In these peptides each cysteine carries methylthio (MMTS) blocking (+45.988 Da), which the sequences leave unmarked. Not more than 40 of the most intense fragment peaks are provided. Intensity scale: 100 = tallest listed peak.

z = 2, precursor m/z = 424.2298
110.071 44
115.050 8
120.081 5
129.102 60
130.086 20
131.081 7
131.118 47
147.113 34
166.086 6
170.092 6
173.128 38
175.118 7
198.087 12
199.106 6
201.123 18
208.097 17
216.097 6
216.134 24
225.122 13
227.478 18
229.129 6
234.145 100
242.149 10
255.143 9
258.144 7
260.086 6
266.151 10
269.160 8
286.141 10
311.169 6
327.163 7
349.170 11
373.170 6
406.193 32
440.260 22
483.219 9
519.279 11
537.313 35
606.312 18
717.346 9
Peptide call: IQSLGDSK
Match probability: 99%
Modified residues: none; Elemental formula: C35H62N10O14; Source protein: Alanine--tRNA ligase, cytoplasmic (AARS1, P49588); Taxon: Homo sapiens
Identified fragments:
129.102,y1-H2O
130.086,y1-NH3
147.113,y1
216.134,y2-H2O
225.122,b2-NH3
234.145,y2
242.149,b2
258.144,int. SLG
260.086,int. GDS
286.141,int. LGD
311.169,b3-H2O
349.170,y3
373.170,int. SLGD
406.193,y4
519.279,y5
606.312,y6
717.346,y7-NH3

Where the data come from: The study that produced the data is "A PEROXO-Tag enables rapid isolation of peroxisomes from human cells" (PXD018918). Organism: Homo sapiens. Sample conditions: strain: HEK293T; material: whole-cell lysate; extract: none (whole-cell digest); pool: Control-PEROXO and HA-PEROXO cells combined, high pH fractionated. The enzyme used for digestion was trypsin. Which instrument? Q Exactive HF-X.